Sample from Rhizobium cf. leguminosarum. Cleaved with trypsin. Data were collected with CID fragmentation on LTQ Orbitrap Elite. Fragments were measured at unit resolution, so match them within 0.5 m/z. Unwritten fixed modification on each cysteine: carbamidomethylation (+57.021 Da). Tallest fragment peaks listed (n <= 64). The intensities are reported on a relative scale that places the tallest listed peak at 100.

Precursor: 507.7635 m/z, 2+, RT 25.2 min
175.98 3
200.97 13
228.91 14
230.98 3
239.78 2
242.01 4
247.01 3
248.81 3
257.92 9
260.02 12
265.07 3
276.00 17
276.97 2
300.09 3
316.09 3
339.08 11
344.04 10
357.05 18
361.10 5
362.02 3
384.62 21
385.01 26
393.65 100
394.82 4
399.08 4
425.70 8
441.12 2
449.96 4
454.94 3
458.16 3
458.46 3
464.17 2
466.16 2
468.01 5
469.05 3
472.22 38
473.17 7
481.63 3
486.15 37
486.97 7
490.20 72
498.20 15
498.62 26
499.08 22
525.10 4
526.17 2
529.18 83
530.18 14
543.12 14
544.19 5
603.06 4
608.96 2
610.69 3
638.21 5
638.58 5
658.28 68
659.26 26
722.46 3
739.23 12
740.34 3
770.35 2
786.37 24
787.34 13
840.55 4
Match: DLQEGPVTR
Certainty: 99%
Modifications: none | Precursor mass error: -1.7 ppm | Order not fixed by the main ion series: D1-L2, P6-V7, T8-R9
Labelled peaks: 276.00 [y2]; 472.22 [y4]; 529.18 [y5]; 265.07 [y5^2]; 658.28 [y6]; 786.37 [y7]; 393.65 [y7^2]; 228.91 [b2]; 357.05 [b3]; 486.15 [b4]; 543.12 [b5]; 739.23 [b7]; 384.62 [y7-H2O^2]; 339.08 [b3-H2O]; 468.01 [b4-H2O]; 525.10 [b5-H2O]; 200.97 [a2]; 458.16 [a4]; 498.62 [parent-H2O^2]; 473.17 [y4 iso1]; 486.97 [b4 iso1]; 530.18 [y5 iso1]; 544.19 [b5 iso1]; 659.26 [y6 iso1]; 740.34 [b7 iso1]; 787.34 [y7 iso1]